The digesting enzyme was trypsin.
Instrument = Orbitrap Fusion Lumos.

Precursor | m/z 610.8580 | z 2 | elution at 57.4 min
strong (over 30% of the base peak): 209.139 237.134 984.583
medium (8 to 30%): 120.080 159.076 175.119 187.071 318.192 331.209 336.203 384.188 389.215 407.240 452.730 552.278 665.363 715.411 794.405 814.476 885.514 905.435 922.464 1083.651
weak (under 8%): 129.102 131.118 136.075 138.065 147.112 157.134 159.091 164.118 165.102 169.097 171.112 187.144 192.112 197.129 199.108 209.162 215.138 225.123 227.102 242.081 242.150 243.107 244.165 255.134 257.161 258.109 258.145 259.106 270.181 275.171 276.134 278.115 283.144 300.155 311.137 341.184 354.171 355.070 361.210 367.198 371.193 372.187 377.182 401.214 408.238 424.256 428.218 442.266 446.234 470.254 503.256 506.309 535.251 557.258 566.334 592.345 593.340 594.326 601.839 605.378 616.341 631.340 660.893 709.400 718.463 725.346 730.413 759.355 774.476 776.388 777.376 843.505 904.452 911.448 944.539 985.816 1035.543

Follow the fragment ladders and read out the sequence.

Since the precursor at m/z 610.8580 has charge 2+, its neutral mass is 1219.701 Da.

y ladder from the C-terminus, baseline water + proton = 19.018:
y1 175.119: +156.101 = R
y ion 331.209: +156.090 = a mass that would fit R, or G + V
y ion 446.234: +115.025 = D
y ion 503.256: +57.022 = G
y ion 616.341: +113.085 = L/I
y ion 715.411: +99.070 = V
y ion 814.476: +99.065 = V
y ion 885.514: +71.038 = A
y ion 984.583: +99.069 = V
y ion 1083.651: +99.068 = V
End of the y ladder to MH+: 137.06 = H

b ions read from the N-terminal end; the starting point is a proton (1.007):
b2 237.134: +236.127 = a mass that would fit H + V
b3 336.203: +99.069 = V
b4 407.240: +71.037 = A
b5 506.309: +99.069 = V
b6 605.378: +99.069 = V
b7 718.463: +113.085 = L/I

From these steps alone: HVVAVVLGD[gap 156.090]R. L = Leu or Ile.

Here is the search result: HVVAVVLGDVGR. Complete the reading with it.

Gap 156.090 -> VG (156.090)
Calculated mass 1219.704 Da; observed 1219.701 Da.

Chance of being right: 99%
Annotated peaks:
- y1 +R, 175.119
- y3 +VG, 331.209
- y4 +D, 446.234
- y5 +G, 503.256
- y6 +L, 616.341
- y7 +V, 715.411
- y8 +V, 814.476
- y9 +A, 885.514
- y10 +V, 984.583
- y11 +V, 1083.651
- b2 +HV, 237.134
- b3 +V, 336.203
- b4 +A, 407.240
- b5 +V, 506.309
- b6 +V, 605.378
- b7 +L, 718.463
- b3-18, 318.192
- a2, 209.139
- internal VA, 171.112
- internal VVA, 270.181
Probably co-isolated: DALQEIYNQK [z=2] - y1 147.112, b2 187.071, y2 275.171, b3 300.155, y3 389.215, y4 552.278, b5 557.258, y5 665.363, y6 794.405, y7 922.464, y8 1035.543